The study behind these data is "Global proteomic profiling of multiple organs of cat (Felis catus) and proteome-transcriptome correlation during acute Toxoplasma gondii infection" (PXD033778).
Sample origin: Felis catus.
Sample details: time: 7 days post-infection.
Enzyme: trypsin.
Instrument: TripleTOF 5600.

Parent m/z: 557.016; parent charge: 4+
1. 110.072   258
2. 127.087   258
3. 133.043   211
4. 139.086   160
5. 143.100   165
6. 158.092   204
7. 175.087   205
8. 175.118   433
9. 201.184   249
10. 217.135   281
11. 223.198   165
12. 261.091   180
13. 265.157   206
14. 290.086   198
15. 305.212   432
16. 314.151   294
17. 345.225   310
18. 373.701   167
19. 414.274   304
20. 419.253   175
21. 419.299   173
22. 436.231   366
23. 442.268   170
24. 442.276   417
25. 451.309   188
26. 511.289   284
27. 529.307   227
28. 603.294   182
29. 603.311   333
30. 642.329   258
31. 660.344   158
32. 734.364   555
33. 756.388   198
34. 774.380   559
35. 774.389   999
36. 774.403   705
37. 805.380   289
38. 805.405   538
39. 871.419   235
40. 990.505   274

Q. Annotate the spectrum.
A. b4 774.389; y6 734.364; y1 175.118; whole tag 305.212; b5++ 436.231; y5 603.311; y3 345.225; a1 414.274; y7 805.380; b2-H2O 511.289; H immonium 110.072; b3-H2O 642.329; b2 529.307; C(cam) immonium 133.043; b2++ 265.157; y1-NH3 158.092; b4-H2O 756.388; int ME 261.091; b1 442.268; b3 660.344

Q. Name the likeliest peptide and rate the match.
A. (itraq8)-HSMNPFC(cam)EIAMEEAVR
Reliability: firm, 99%

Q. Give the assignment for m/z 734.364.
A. The ion y6 gives the peak at m/z 734.364; it corresponds to the last 6 residues (MEEAVR), charge 1+.

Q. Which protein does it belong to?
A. Electron transfer flavoprotein subunit beta (Etfb, M3VZA6), residues 36 to 51.

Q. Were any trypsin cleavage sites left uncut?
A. No missed sites.

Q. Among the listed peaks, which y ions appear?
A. y1, y3, y5, y6 and y7.